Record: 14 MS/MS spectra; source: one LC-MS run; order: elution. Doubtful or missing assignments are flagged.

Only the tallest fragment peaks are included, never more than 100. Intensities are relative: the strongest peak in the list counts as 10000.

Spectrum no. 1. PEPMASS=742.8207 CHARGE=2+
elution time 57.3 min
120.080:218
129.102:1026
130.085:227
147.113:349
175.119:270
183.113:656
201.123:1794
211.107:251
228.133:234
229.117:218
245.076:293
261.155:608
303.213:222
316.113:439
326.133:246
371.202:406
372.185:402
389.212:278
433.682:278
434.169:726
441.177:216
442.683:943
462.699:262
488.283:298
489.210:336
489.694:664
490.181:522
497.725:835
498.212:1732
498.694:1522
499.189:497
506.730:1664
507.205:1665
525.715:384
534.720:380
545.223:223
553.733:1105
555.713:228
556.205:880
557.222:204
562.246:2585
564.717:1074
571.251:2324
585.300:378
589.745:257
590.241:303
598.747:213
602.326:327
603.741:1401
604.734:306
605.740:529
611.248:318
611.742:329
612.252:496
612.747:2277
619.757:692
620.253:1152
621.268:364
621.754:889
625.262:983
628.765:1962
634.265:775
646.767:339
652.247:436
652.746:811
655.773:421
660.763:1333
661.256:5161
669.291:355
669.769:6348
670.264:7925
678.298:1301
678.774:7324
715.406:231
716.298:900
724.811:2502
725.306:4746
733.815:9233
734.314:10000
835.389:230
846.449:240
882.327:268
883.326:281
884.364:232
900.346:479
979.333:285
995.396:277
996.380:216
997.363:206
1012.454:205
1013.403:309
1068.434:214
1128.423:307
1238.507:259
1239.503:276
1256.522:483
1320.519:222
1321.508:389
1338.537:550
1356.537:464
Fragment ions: no ion series assigned
Proposed sequence: no confident match
Observed mass: 1483.627 Da

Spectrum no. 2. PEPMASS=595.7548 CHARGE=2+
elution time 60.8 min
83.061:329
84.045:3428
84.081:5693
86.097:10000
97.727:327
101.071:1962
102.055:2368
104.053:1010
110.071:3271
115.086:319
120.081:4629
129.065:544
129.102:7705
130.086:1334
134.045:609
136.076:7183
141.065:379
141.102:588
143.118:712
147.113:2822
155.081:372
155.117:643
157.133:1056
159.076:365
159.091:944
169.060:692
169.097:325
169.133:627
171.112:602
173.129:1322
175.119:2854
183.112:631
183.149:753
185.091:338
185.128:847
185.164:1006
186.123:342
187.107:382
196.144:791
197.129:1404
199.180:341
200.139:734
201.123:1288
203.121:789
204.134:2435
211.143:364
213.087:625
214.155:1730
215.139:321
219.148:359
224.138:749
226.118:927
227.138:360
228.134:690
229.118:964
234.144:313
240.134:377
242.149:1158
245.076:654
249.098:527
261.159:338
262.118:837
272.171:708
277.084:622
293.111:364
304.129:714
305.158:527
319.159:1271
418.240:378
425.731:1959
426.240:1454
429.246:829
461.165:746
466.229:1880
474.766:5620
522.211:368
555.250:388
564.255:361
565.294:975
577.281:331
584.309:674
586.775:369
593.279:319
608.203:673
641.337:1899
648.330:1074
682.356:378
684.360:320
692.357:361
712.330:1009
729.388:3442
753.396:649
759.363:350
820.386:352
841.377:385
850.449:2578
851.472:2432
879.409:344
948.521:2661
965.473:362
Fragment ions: y(1) = 147.113, y(2) = 204.134, y(3) = 319.159, y(4) = 466.229, y(5) = 565.294, y(6) = 712.330, y(7) = 841.377, y(1)-H2O = 129.102, y(1)-NH3 = 130.086, y(2)-H2O = 186.123, y(2)-NH3 = 187.107, y(6)-CH4SO = 648.330, b(2)-H2O = 169.060, b(4)-H2O = 461.165, b(5)-H2O = 608.203, a(1) = 102.055, a(2) = 159.076, imm E-H2O = 84.045, imm K-NH3 = 84.081, imm M = 104.053, imm F = 120.081, imm Y = 136.076
Proposed sequence: EGYEM[Oxidation]VFDGK - 98%
Calculated mass: 1189.4961 Da
Observed mass: 1189.495 Da

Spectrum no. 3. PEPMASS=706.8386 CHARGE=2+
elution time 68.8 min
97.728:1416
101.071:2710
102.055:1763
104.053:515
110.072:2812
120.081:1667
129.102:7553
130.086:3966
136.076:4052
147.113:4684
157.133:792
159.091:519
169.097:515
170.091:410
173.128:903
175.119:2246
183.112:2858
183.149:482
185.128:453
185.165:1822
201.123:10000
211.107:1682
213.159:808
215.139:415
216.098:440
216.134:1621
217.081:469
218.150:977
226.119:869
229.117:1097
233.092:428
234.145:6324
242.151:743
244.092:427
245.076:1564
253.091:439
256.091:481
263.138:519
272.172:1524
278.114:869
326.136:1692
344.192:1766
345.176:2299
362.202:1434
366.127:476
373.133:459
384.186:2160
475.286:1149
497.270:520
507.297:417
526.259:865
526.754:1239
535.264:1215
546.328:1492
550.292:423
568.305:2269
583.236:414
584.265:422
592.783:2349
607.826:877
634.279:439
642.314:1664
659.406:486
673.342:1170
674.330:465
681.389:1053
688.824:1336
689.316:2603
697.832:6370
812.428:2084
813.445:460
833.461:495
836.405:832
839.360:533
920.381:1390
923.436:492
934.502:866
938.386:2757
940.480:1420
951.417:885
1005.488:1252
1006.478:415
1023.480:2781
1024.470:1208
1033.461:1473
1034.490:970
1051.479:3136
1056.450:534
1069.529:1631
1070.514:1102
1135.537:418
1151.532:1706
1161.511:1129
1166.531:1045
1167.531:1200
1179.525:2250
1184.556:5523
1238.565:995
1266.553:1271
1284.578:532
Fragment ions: no ion series assigned
Proposed sequence: not identified
Observed mass: 1411.663 Da

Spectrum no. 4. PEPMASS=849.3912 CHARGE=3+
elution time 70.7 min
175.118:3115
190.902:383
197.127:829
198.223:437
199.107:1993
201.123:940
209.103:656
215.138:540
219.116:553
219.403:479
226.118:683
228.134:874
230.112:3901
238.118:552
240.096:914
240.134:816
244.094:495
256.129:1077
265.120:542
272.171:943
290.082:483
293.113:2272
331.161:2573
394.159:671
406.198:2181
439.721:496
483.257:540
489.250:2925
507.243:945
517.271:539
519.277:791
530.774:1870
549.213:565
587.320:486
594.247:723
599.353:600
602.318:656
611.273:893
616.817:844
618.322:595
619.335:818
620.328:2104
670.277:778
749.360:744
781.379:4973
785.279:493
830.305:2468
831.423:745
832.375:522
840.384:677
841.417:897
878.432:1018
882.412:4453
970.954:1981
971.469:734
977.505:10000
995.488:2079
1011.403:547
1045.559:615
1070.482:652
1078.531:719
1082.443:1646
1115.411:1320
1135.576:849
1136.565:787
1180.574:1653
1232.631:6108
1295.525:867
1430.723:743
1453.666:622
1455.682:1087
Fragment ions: y(1) = 175.118, y(4) = 517.271, y(5) = 618.322, y(6) = 781.379, y(8) = 977.505, y(8)++ = 489.250, y(10) = 1135.576, y(11) = 1232.631, y(11)++ = 616.817, y(13) = 1430.723, b(5) = 670.277, b(6) = 830.305, y(9)-H2O++ = 530.774, b(9)-H2O++ = 549.213, b(11)-H2O = 1295.525, internal-TPG-H2O = 238.118, internal-TPG = 256.129
Proposed sequence: C[Carbamidomethyl]PQHFC[Carbamidomethyl]PTSPTPGTPVYTQVDR via the M+1 peak - 90%
Calculated mass: 2544.1526 Da
Observed mass: 2545.152 Da (M+1 peak)

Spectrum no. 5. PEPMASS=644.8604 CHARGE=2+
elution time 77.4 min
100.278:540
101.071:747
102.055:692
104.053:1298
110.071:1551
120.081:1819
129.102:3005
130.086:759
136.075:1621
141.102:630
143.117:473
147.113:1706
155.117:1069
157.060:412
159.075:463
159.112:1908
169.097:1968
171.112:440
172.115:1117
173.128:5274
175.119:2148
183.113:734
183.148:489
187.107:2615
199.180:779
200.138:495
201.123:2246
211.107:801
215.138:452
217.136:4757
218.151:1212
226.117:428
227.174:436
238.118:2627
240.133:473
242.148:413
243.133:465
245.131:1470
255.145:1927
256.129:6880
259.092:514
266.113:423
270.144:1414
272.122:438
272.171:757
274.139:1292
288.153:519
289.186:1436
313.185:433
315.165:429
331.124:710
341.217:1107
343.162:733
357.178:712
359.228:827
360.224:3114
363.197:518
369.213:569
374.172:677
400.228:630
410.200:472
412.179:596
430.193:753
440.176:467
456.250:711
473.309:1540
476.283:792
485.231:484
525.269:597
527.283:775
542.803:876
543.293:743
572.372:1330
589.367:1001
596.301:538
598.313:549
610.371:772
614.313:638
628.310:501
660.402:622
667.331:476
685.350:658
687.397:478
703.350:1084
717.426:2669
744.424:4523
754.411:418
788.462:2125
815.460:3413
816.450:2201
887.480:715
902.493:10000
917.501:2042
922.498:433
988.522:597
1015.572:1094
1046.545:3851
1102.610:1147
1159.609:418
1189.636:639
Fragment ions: y(1) = 147.113, y(2) = 218.151, y(3) = 289.186, y(4) = 360.224, y(5) = 473.309, y(6) = 572.372, y(7) = 687.397, y(8) = 744.424, y(9) = 815.460, y(10) = 902.493, y(11) = 1015.572, y(12) = 1102.610, y(13) = 1189.636, b(2) = 187.107, b(3) = 274.139, y(1)-H2O = 129.102, y(1)-NH3 = 130.086, y(2)-H2O = 200.138, y(2)-NH3 = 201.123, y(12)-H2O++ = 542.803, y(12)-NH3++ = 543.293, b(2)-H2O = 169.097, b(3)-H2O = 256.129, b(4)-H2O = 369.213, b(5)-H2O = 456.250, b(6)-H2O = 527.283, a(2) = 159.112, internal-SA = 159.075, internal-SSI-H2O = 270.144, internal-GDV = 272.122, internal-SSI = 288.153, internal-SAGD = 331.124, internal-AGDV = 343.162
Proposed sequence: VSSISAGDVIAAAK - 99%
Calculated mass: 1287.7034 Da
Observed mass: 1287.706 Da

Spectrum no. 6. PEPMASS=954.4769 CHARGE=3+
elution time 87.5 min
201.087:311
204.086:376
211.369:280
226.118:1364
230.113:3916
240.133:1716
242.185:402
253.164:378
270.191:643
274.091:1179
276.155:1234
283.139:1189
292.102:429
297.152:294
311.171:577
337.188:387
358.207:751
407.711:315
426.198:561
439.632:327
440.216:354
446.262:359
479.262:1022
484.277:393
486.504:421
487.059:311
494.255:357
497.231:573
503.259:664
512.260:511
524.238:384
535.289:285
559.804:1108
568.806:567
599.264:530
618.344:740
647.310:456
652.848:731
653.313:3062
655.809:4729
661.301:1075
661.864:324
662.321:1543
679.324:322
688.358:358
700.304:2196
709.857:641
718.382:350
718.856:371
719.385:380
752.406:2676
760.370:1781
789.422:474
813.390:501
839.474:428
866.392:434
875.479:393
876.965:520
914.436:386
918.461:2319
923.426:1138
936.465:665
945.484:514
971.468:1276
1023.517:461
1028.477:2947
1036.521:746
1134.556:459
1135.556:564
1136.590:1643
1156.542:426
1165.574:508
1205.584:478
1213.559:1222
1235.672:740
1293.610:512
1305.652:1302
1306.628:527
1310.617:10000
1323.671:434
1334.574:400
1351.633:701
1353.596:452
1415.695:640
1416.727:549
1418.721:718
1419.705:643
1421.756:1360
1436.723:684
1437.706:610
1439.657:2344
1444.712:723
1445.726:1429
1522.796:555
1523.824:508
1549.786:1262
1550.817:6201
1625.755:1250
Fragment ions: y(4) = 599.264, y(5) = 700.304, y(6) = 813.390, y(7) = 914.436, y(8) = 971.468, y(9) = 1028.477, y(10) = 1156.542, y(11) = 1213.559, y(12) = 1310.617, y(12)++ = 655.809, y(13) = 1439.657, y(15) = 1625.755, b(2) = 270.191, b(7) = 752.406, b(10) = 1023.517, b(10)++ = 512.260, b(11) = 1136.590, b(11)++ = 568.806, b(12) = 1235.672, b(12)++ = 618.344, b(13)++ = 661.864, b(14) = 1421.756, b(15) = 1550.817, b(19)++ = 945.484, y(12)-NH3 = 1293.610, b(2)-NH3 = 253.164, b(9)-H2O = 918.461, b(10)-H2O++ = 503.259, b(11)-H2O++ = 559.804, b(13)-H2O++ = 652.848, internal-AE = 201.087, internal-QP = 226.118, internal-GQP = 283.139, internal-PSSLV = 484.277
Proposed sequence: LRPAEGQPSSLVSVEPGQGGTITTC[Carbamidomethyl]YR via the M+1 peak - 99%
Calculated mass: 2859.4185 Da
Observed mass: 2860.409 Da (M+1 peak)

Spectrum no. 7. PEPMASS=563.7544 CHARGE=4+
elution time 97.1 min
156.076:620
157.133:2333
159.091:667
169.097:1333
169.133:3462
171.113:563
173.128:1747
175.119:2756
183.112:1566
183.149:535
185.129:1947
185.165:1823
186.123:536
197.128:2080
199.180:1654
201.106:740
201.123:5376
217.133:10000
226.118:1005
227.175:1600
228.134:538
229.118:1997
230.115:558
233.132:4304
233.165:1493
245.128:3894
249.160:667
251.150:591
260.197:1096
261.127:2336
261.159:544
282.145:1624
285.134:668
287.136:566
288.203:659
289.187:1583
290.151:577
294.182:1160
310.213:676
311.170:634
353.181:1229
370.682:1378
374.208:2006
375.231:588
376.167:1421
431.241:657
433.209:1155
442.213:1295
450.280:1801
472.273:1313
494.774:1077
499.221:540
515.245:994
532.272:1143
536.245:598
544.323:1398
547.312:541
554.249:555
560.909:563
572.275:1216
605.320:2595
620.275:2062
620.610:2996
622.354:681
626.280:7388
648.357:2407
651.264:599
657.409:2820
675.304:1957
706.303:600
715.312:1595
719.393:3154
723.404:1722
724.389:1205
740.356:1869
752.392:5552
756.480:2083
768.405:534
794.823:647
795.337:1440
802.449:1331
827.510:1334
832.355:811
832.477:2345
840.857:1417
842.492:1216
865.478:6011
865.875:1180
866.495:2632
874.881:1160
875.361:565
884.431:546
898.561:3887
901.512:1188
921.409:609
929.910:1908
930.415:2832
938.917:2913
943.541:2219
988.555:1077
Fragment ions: no ion series assigned
Proposed sequence: no peptide assigned
Observed mass: 2250.988 Da

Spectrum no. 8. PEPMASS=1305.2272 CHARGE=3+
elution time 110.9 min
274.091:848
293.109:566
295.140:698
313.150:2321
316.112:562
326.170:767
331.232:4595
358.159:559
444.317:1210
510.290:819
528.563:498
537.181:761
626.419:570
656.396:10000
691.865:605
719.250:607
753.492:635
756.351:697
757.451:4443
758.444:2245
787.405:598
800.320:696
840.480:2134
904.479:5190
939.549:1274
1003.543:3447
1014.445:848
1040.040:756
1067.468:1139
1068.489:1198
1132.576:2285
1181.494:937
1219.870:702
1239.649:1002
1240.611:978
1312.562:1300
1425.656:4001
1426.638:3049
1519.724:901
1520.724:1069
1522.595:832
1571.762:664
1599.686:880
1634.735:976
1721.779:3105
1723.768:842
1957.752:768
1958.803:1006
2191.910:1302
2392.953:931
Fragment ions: y(3) = 331.232, y(4) = 444.317, y(6) = 656.396, y(7) = 757.451, y(8) = 904.479, y(9) = 1003.543, y(10) = 1132.576, y(14) = 1519.724, y(15) = 1634.735, y(16) = 1721.779, b(3) = 358.159, b(9) = 1067.468, b(11) = 1312.562, b(12) = 1425.656, b(21) = 2392.953, y(8)-CH4SO = 840.480, y(9)-CH4SO = 939.549, y(12)-CH4SO = 1239.649, internal-PNT-H2O = 295.140, internal-PNT = 313.150, internal-EDA = 316.112, internal-PDI = 326.170, internal-PDILA = 510.290, internal-PYHNMI = 756.351, y(14) iso1 = 1520.724
Proposed sequence: IDEPNTPYHNMIGDDEDAYSDSEGNEVM[Oxidation]TPDILAK via the M+2 peak - 75% or IDEPNTPYHN[Deamidated]MIGDDEDAYSDSEGNEVM[Oxidation]TPDILAK via the M+1 peak - 10% or another sequence or form - 15%
Observed mass: 3912.660 Da (M+2 peak)

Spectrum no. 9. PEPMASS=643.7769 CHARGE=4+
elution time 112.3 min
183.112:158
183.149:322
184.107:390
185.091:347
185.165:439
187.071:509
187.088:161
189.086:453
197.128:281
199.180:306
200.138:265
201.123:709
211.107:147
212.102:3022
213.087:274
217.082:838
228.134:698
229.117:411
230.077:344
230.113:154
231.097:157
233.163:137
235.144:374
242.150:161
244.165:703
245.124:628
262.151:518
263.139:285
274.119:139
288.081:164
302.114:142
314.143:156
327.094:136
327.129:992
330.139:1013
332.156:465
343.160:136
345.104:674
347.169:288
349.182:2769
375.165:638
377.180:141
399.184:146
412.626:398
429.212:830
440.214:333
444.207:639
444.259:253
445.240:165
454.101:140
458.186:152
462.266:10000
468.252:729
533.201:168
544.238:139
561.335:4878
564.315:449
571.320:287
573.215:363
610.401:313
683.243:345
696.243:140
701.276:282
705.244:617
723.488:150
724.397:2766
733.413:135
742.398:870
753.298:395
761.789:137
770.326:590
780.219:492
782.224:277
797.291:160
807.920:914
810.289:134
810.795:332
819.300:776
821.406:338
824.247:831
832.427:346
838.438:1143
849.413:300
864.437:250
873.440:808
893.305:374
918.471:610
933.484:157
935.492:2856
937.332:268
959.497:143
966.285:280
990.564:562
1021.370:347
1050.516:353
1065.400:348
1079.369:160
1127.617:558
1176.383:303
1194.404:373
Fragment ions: y(2) = 262.151, y(3) = 349.182, y(9)+++ = 375.165, y(13)++ = 819.300, b(5) = 444.207, y(2)-NH3 = 245.124, y(3)-NH3 = 332.156, y(13)-H2O++ = 810.289, y(13)-NH3++ = 810.795
Proposed sequence: GSELGKQPHC[Carbamidomethyl]C[Carbamidomethyl]HGDEYHTESSR via the M+1 peak - 35% or QWKFIMC[Carbamidomethyl]RMTDYDC[Carbamidomethyl]EFENV - 5% or another sequence or form - 60%
Observed mass: 2571.078 Da (M+1 peak)

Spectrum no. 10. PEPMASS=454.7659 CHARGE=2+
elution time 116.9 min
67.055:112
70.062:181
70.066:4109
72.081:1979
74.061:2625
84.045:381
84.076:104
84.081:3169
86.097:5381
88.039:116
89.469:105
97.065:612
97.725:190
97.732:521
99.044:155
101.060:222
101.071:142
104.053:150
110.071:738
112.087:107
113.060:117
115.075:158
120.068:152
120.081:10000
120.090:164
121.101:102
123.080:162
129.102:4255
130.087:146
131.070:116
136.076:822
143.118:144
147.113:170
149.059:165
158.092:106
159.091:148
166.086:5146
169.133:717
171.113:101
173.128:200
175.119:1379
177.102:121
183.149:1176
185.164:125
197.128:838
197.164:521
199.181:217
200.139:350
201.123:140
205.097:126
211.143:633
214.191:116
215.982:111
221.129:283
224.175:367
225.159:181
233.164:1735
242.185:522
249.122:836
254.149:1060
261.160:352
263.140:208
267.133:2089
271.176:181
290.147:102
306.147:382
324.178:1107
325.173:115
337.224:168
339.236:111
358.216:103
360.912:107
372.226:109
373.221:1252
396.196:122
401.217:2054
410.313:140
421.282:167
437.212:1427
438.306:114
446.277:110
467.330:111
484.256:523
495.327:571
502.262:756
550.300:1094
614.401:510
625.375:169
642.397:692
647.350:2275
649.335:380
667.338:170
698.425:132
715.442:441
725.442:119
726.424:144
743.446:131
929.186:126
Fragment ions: y(1) = 166.086, y(2) = 267.133, y(6) = 667.338, b(2) = 242.185, b(3) = 339.236, b(4) = 438.306, b(5) = 495.327, b(6) = 642.397, b(7) = 743.446, b(7)++ = 372.226, y(2)-H2O = 249.122, y(3)-H2O = 396.196, y(6)-H2O = 649.335, b(2)-H2O = 224.175, b(2)-NH3 = 225.159, b(4)-NH3 = 421.282, b(4)-NH3++ = 211.143, b(6)-NH3 = 625.375, b(7)-H2O = 725.442, b(7)-NH3 = 726.424, a(2) = 214.191, a(4) = 410.313, a(5) = 467.330, a(6) = 614.401, internal-PV-CO = 169.133, internal-GF-CO = 177.102, internal-PV = 197.128, internal-GF = 205.097, internal-PVG = 254.149, internal-PVGF = 401.217, internal-PVGFT = 502.262, imm P = 70.066, imm V = 72.081, imm T = 74.061, imm K-NH3 = 84.081, imm L/I = 86.097, imm F = 120.081
Proposed sequence: KLPVGFTF - 98%
Calculated mass: 907.5167 Da
Observed mass: 907.517 Da

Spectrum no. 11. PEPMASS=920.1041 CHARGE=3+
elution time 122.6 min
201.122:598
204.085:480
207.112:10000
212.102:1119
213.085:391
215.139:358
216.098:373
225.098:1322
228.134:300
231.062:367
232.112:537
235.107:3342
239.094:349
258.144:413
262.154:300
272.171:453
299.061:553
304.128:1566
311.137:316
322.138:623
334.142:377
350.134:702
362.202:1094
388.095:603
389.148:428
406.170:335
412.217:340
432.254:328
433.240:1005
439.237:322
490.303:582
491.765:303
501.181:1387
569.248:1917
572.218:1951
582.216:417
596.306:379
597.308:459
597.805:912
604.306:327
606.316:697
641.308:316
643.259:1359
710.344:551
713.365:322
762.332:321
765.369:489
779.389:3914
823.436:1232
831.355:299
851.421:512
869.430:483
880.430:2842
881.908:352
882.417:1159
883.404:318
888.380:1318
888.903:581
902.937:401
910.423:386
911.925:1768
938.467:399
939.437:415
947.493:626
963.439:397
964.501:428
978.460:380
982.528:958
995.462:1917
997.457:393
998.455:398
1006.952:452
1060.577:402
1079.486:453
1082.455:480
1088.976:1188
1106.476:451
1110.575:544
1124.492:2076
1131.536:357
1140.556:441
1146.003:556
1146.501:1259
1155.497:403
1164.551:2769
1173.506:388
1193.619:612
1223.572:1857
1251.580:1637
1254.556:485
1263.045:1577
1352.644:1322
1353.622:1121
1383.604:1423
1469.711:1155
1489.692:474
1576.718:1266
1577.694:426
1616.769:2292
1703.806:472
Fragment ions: y(2) = 262.154, y(4) = 569.248, y(6) = 779.389, y(7) = 880.430, y(8) = 995.462, y(9) = 1124.492, y(10) = 1223.572, y(11) = 1383.604, y(14)++ = 888.380, b(8) = 869.430, b(9) = 982.528, b(10) = 1110.575, y(9)-H2O = 1106.476, b(8)-H2O = 851.421, b(9)-H2O = 964.501, b(11)-H2O = 1193.619, b(14)-NH3 = 1616.769, internal-C[Carbamidomethyl]VE = 389.148, internal-PSIN = 412.217
Proposed sequence: VPSINQETIQTYC[Carbamidomethyl]VEDTPIC[Carbamidomethyl]FSR via the M+1 peak - 99%
Calculated mass: 2756.2786 Da
Observed mass: 2757.290 Da (M+1 peak)

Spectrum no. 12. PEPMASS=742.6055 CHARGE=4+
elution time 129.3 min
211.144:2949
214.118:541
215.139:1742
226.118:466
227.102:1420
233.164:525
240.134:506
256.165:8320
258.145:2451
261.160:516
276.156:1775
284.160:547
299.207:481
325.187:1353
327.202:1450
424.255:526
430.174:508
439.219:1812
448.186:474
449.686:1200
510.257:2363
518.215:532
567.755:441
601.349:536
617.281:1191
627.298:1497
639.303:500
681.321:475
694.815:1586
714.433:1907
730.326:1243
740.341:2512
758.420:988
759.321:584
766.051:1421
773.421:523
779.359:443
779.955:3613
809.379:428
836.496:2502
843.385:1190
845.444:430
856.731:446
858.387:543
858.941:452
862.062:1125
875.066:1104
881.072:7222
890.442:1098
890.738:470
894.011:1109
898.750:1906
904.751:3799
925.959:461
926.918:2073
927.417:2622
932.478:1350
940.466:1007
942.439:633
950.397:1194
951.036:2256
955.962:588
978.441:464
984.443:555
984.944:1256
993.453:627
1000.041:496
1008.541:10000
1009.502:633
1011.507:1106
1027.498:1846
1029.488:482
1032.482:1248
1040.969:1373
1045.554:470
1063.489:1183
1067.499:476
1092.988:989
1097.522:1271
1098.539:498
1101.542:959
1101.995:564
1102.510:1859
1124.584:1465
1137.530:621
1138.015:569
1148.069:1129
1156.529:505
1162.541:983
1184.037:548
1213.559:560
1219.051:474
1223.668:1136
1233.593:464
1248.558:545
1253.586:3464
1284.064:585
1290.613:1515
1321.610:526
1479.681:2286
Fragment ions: y(2) = 276.156, y(3) = 439.219, y(4) = 510.257, y(5) = 639.303, y(6) = 740.341, y(8) = 940.466, y(9) = 1027.498, y(10) = 1156.529, y(11) = 1253.586, y(11)++ = 627.298, y(13)++ = 759.321, y(15)++ = 858.387, y(16)++ = 926.918, y(17)++ = 984.443, y(18)++ = 1040.969, y(19)++ = 1097.522, y(21)++ = 1213.559, y(21)+++ = 809.379, y(23)+++ = 862.062, y(24)+++ = 881.072, y(25)+++ = 904.751, y(26)+++ = 942.439, b(3) = 256.165, b(4) = 327.202, y(2)-H2O = 258.145, y(23)-NH3++ = 1284.064, a(4) = 299.207, y(16)++ iso1 = 927.417, y(17)++ iso1 = 984.944
Proposed sequence: AALAGGTTMIIDHVVPEPESSLTEAYEK + a calcium ion in place of two protons (+37.947 Da) (site open) - 90%
Observed mass: 2966.393 Da

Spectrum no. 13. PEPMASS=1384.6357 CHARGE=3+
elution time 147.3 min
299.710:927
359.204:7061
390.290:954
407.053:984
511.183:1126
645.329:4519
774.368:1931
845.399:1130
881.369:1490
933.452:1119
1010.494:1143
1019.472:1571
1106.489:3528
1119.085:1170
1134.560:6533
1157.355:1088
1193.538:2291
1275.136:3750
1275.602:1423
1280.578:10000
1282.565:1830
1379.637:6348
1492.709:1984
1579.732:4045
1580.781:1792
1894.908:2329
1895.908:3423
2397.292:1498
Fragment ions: y(3) = 359.204, y(6) = 645.329, y(7) = 774.368, y(8) = 845.399, y(10) = 1019.472, y(11) = 1106.489, y(12) = 1193.538, y(13) = 1280.578, y(14) = 1379.637, y(15) = 1492.709, y(16) = 1579.732, y(19) = 1894.908, b(4) = 511.183, b(7) = 881.369, y(19) iso1 = 1895.908
Proposed sequence: MYTDIQEPM[Oxidation]LNAAQEQFGGNPFASLVSSSSSAEGTQPSR via the M+3 peak - 85% or another sequence or form - 15%
Calculated mass: 4147.8739 Da
Observed mass: 4150.885 Da (M+3 peak)

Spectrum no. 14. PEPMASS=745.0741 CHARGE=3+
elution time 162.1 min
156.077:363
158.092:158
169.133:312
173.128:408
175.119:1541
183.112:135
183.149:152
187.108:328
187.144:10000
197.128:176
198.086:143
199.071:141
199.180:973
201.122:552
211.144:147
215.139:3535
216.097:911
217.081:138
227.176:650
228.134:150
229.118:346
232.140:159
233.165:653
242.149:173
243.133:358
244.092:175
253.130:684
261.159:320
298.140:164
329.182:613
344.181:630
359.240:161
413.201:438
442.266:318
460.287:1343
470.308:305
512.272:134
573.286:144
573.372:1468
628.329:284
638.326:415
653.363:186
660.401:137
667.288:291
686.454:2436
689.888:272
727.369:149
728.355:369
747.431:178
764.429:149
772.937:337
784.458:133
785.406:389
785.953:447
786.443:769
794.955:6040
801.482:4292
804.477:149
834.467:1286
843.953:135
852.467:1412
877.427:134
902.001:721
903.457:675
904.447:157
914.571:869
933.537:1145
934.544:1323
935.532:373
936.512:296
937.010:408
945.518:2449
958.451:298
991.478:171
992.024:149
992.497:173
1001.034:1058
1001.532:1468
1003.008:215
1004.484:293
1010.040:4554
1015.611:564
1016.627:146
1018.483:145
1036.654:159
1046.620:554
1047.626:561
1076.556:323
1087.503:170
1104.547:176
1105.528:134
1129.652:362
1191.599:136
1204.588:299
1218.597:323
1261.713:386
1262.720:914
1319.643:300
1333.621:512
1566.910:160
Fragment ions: y(1) = 175.119, y(3) = 359.240, y(4) = 460.287, y(5) = 573.372, y(6) = 686.454, y(7) = 801.482, y(8) = 914.571, y(9) = 1015.611, y(10) = 1129.652, y(15) = 1566.910, y(16)++ = 852.467, y(17)++ = 902.001, y(18)++ = 945.518, y(19)++ = 1010.040, b(2) = 215.139, b(3) = 344.181, b(6) = 667.288, b(8) = 877.427, b(10) = 991.478, b(11) = 1104.547, b(12) = 1218.597, b(13) = 1319.643, y(1)-NH3 = 158.092, y(7)-NH3 = 784.458, y(16)-NH3++ = 843.953, y(18)-H2O++ = 936.512, y(18)-NH3++ = 937.010, y(19)-H2O++ = 1001.034, y(19)-NH3++ = 1001.532, b(2)-H2O = 197.128, b(4)-H2O = 413.201, b(5)-H2O = 512.272, a(2) = 187.144, a(11) = 1076.556, internal-PL-CO = 183.149, internal-SV = 187.108, internal-NT-H2O = 198.086, internal-ES-H2O = 199.071, internal-IL-CO = 199.180, internal-ID-CO = 201.122, internal-PL = 211.144, internal-NT = 216.097, internal-ES = 217.081, internal-IL = 227.176, internal-LN = 228.134, internal-ID = 229.118, internal-LE = 243.133, internal-LNT = 329.182, internal-LNTI = 442.266
Proposed sequence: TLESVDPLGGLNTIDILTAIR, carrying a sodium ion in place of a proton (+21.982 Da) at an undetermined site - 90%
Observed mass: 2232.200 Da

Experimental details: Taxonomy: Mus musculus. Conditions of this sample: material: whole brain; genotype: wild type (Grb2 fl/fl control). Proteins were proteolysed with trypsin. The spectra come from Q Exactive Plus, and fragmentation was by HCD.